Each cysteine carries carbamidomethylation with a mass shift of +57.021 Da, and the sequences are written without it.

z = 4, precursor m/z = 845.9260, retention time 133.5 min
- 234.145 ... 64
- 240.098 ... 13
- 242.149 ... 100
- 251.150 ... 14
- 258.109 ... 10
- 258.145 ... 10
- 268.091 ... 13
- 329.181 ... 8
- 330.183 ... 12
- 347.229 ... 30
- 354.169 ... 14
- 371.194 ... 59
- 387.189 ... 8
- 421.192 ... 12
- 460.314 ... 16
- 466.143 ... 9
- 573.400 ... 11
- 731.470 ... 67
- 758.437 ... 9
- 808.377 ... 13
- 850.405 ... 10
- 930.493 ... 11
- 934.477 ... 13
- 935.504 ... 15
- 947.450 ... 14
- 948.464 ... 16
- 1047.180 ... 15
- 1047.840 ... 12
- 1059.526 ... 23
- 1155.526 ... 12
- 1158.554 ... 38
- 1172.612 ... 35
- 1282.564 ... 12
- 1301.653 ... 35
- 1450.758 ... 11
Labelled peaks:
y7+ 758.437
y9+ 930.493
y10+ 1059.526
y11+ 1172.612
y12+ 1301.653
y28+++ 1047.180
b2+ 242.149
b3+ 371.194
y2-H2O+ 258.145
y3-NH3+ 387.189
internal-QE-H2O 240.098
internal-QE 258.109
Suggested sequence: IQELEAQMGVMREELGHKELEGDVAALQEK, 0.90
PTMs: none
Elemental formula: C143H238N40O50S2
Calculated monoisotopic mass: 3379.6752 Da
Error: -0.1 ppm
Intensity explained: 43%
Bond coverage: 7 of 29
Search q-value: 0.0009
From protein: Myosin phosphatase Rho-interacting protein (Mprip, Q5SWZ5)
Protein positions: 1914-1943
Measured neutral mass: 3379.675 Da
Residues whose order the peaks leave open: I1-Q2, L4-K18, G22-D23, V24-K30

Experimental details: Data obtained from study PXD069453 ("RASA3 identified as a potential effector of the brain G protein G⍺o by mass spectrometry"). The origin of the sample is Mus musculus. Experimental condition: material: whole brain lysate immunoprecipitate; treatment: anti-Gαo IP, GDP; dose: 100 µM nucleotide; extract: gel plug in-gel tryptic digest. Proteins were proteolysed with trypsin. Acquisition was done on Q Exactive Plus.